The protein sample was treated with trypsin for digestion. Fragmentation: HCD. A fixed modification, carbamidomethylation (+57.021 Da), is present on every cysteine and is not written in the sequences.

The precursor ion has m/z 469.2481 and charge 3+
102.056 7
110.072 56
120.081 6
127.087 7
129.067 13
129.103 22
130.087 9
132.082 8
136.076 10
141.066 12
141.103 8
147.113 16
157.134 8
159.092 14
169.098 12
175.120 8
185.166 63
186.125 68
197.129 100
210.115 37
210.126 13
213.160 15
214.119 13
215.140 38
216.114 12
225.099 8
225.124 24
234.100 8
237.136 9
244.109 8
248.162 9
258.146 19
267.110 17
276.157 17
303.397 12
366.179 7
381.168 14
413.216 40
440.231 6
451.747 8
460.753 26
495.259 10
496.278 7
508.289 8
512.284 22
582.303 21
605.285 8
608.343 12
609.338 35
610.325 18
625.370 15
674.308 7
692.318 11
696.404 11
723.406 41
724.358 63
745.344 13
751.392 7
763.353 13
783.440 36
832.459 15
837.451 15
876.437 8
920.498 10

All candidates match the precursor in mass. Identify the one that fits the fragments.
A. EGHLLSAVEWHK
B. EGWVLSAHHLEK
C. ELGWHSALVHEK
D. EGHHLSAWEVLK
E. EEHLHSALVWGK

C, ELGWHSALVHEK. How many b and y ions does each candidate match? 2 for A, 3 for B, 10 for C, 3 for D and 1 for E.

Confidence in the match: 99%
What each peak is: 110.072 (immonium H), 413.216 (y3), 215.140 (a2), 783.440 (y7), 460.753 (y8 2+), 225.124 (b2-H2O), 129.103 (y1-H2O), 512.284 (y4), 582.303 (y10 2+), 258.146 (y2-H2O), 276.157 (y2), 147.113 (y1), 625.370 (y5), 159.092 (immonium W), 381.168 (internal-GWH), 763.353 (b7-H2O), 608.343 (y5-NH3), 696.404 (y6), 692.318 (b6-H2O), 495.259 (y4-NH3), 920.498 (y8), 130.087 (y1-NH3), 876.437 (b8-H2O), 605.285 (b5-H2O), 451.747 (y8-H2O 2+), 102.056 (a1), 366.179 (internal-VHE)